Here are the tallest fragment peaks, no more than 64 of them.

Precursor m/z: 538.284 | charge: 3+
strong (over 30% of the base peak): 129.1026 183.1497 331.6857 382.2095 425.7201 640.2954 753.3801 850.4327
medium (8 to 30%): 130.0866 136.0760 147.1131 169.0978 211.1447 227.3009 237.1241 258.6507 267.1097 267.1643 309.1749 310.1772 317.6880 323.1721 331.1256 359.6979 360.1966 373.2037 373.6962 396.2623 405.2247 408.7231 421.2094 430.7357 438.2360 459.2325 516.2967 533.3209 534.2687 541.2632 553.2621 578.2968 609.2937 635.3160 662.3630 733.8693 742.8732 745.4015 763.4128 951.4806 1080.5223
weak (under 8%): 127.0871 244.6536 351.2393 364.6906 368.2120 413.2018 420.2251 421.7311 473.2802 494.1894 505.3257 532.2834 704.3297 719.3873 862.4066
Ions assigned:
* 147.1131 = y1+
* 310.1772 = y2+
* 438.2360 = y3+
* 553.2621 = y4+
* 640.2954 = y5+
* 753.3801 = y6+
* 850.4327 = y7+
* 425.7201 = y7++
* 951.4806 = y8+
* 1080.5223 = y9+
* 609.2937 = y10++
* 742.8732 = y13++
* 396.2623 = b4+
* 533.3209 = b5+
* 267.1643 = b5++
* 662.3630 = b6+
* 331.6857 = b6++
* 763.4128 = b7+
* 382.2095 = b7++
* 430.7357 = b8++
* 733.8693 = b13++
* 129.1026 = y1-H2O+
* 130.0866 = y1-NH3+
* 420.2251 = y3-H2O+
* 421.2094 = y3-NH3+
* 169.0978 = b2-NH3+
* 516.2967 = b5-NH3+
* 258.6507 = b5-NH3++
* 323.1721 = b6-NH3++
* 745.4015 = b7-H2O+
* 373.2037 = b7-H2O++
* 373.6962 = b7-NH3++
* 421.7311 = b8-H2O++
* 505.3257 = a5+
* 532.2834 = prec-H2O+++
* 183.1497 = internal PL-CO
* 211.1447 = internal PL
* 267.1097 = internal HE
* 331.1256 = internal SDQ
* 405.2247 = internal GPLH
* 413.2018 = internal PISD
* 494.1894 = internal SDQY
* 541.2632 = internal PISDQ
* 578.2968 = internal PLHET
* 704.3297 = internal PISDQY
* 136.0760 = Y immonium
Peptide matches:
1. KGPLHETPISDQYK (confidence 99%)
Monoisotopic mass: 1611.8257 Da
Share of listed intensity explained: 84%
Cleavages seen: 11 of 13
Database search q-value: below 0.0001
Order not fixed by the main ion series: G2-L4

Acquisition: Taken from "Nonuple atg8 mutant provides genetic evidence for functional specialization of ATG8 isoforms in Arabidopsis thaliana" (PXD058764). The sample was taken from Arabidopsis thaliana. Protein cleavage by trypsin. Instrument: Orbitrap Exploris 480; fragmentation: HCD.